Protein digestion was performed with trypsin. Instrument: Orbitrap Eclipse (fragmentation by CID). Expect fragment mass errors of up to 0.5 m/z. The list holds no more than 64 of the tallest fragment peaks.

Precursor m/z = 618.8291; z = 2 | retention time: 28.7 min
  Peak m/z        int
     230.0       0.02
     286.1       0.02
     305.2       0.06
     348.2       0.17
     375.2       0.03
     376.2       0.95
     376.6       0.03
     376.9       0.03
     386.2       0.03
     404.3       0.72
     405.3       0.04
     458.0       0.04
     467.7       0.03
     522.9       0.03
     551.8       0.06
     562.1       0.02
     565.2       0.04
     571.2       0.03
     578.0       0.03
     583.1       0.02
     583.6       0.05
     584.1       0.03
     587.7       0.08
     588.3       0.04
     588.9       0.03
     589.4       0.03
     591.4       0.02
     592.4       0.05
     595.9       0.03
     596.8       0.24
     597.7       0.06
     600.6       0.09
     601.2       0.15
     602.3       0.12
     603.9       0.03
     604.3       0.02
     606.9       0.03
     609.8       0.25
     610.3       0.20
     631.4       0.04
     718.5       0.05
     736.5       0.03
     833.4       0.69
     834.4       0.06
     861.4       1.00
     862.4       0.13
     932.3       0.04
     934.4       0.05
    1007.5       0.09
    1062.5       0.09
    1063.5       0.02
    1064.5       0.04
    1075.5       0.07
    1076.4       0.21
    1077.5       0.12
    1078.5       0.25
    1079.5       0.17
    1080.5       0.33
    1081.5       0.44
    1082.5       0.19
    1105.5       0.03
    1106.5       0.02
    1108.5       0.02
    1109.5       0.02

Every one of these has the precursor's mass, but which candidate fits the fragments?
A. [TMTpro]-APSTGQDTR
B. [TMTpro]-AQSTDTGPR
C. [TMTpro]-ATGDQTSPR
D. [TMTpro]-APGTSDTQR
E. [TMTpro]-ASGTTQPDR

Candidate D. Totals of matched b and y ions: 4 for A, 4 for B, 4 for C, 8 for D and 3 for E.

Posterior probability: 99%
Explained peaks:
m/z 404.3: y3
m/z 861.4: y8
m/z 376.2: b1
m/z 631.4: b4
m/z 718.5: b5
m/z 833.4: b6
m/z 934.4: b7
m/z 1062.5: b8
m/z 286.1: y2-NH3
m/z 386.2: y3-H2O
m/z 588.3: y5-H2O
m/z 348.2: a1
m/z 609.8: prec-H2O^2+
m/z 405.3: y3 M+1
m/z 834.4: b6 M+1
m/z 862.4: y8 M+1
m/z 1063.5: b8 M+1